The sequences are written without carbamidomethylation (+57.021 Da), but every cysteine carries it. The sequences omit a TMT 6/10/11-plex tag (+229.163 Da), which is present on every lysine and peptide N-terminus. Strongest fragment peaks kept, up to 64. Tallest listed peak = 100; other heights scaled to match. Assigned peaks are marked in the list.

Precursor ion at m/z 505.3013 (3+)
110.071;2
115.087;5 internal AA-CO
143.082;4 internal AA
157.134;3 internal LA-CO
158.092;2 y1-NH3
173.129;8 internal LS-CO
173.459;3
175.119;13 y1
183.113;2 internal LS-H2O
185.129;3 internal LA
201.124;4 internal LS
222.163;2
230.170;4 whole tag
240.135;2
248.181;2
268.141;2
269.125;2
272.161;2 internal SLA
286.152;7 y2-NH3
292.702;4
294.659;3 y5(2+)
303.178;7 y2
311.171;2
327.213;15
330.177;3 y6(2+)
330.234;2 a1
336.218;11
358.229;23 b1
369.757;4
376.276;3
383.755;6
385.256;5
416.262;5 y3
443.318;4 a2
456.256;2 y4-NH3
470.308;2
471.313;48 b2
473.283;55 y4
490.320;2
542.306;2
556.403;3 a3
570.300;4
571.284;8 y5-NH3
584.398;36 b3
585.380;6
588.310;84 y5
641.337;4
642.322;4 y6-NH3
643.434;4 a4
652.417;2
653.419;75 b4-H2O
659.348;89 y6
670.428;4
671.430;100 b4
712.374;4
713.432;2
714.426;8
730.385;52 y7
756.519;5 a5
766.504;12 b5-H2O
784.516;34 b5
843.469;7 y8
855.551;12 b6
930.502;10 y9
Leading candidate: QLLSLAAN[+0.9840]GIQR - almost certain
Calculated monoisotopic mass: 1512.8827 Da
Mass error: -0.4 ppm
Matched intensity: 88%
Bond coverage: 11 of 11
Source protein: Nucleoporin p58/p45 (NUP58, Q9BVL2)
Residues: 292-303

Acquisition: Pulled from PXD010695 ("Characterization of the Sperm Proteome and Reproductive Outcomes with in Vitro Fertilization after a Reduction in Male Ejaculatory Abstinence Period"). Origin (species): Homo sapiens. The study asks why semen from a short ejaculatory abstinence gives better sperm quality and IVF outcomes. Normal men gave a semen sample after 3–7 days of abstinence and a second one after 1–3 hours, and sperm proteomes and protein lysine modifications were compared between the two abstinence periods. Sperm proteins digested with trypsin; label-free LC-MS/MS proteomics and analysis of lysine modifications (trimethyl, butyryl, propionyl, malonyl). The sample: material: sperm from semen; clinical group: normal. Enzymatic digestion was performed using trypsin. These are HCD spectra acquired on Orbitrap Fusion.